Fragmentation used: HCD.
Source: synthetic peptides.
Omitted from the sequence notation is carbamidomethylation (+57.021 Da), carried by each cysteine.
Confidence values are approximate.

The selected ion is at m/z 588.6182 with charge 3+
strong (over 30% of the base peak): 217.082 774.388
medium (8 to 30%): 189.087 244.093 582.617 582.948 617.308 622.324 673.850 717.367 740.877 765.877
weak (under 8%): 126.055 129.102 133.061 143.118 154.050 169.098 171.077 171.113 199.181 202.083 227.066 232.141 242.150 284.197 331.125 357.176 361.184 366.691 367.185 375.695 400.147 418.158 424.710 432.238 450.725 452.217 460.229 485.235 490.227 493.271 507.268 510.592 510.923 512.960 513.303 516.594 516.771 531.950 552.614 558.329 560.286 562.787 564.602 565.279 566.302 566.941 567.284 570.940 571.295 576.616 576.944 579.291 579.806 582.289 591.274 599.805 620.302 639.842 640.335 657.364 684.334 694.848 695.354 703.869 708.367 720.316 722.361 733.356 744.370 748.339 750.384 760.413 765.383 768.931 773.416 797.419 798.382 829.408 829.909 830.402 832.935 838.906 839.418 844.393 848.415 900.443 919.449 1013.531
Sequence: SENSLNSIAKETEEGR
Est. probability: 99%
Modified residues: none | Chemical formula: C70H118N22O31 | Neutral mass: 1762.833 Da | Residues whose order the peaks leave open: G15-R16
Fragment annotation: 189.087: a2, 202.083: internal NS, 217.082: b2, 232.141: y2, 244.093: internal EN, 331.125: b3, 361.184: y3, 400.147: b4-H2O, 418.158: b4, 424.710: y7^2, 460.229: y8^2, 490.227: y4, 516.594: y14^3, 516.771: y9^2, 560.286: y10^2, 582.617: parent-H2O^3, 582.948: parent-NH3^3, 591.274: y5, 617.308: y11^2, 673.850: y12^2, 708.367: y13-H2O^2, 717.367: y13^2, 720.316: y6, 765.383: y14-H2O^2, 765.877: y14-NH3^2, 774.388: y14^2, 829.909: y15-H2O^2, 830.402: y7-H2O, 838.906: y15^2, 848.415: y7, 919.449: y8